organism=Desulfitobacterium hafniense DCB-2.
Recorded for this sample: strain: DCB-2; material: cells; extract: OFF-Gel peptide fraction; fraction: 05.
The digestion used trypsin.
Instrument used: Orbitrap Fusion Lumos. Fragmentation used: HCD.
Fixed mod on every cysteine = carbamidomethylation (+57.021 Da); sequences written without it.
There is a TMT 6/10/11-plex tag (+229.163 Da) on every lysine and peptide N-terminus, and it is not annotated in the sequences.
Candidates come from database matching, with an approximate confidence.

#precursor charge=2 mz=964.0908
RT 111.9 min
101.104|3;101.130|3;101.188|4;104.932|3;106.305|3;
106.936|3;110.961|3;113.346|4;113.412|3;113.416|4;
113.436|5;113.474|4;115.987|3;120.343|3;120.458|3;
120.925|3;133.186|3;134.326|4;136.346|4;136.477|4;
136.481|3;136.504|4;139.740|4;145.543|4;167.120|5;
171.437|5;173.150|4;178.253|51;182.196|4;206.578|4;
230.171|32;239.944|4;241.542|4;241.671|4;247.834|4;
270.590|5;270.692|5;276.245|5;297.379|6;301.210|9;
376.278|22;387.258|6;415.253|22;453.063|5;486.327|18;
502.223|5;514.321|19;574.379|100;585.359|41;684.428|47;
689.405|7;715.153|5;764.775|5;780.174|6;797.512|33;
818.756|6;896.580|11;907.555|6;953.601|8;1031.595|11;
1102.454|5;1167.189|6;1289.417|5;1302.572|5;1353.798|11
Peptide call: ANVAVLVGTALDPTK
Posterior probability: 99%
Modified residues: only the fixed ones; Monoisotopic mass: 1926.1556 Da; Share of listed intensity explained: 61%; Bonds covered: 11 of 14; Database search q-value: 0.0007; Organism: Desulfitobacterium hafniense; Neutral mass: 1926.167 Da; Stretches of unproven order: T9-L11, P13-T14
Fragment matches: 230.17 = whole tag, 301.21 = b1, 376.28 = y1, 387.26 = a2, 415.25 = b2, 486.33 = a3, 514.32 = b3, 574.38 = y3, 585.36 = b4, 684.43 = b5, 689.41 = y4, 797.51 = b6, 896.58 = b7, 953.60 = b8, 1031.60 = y8, 1353.80 = b12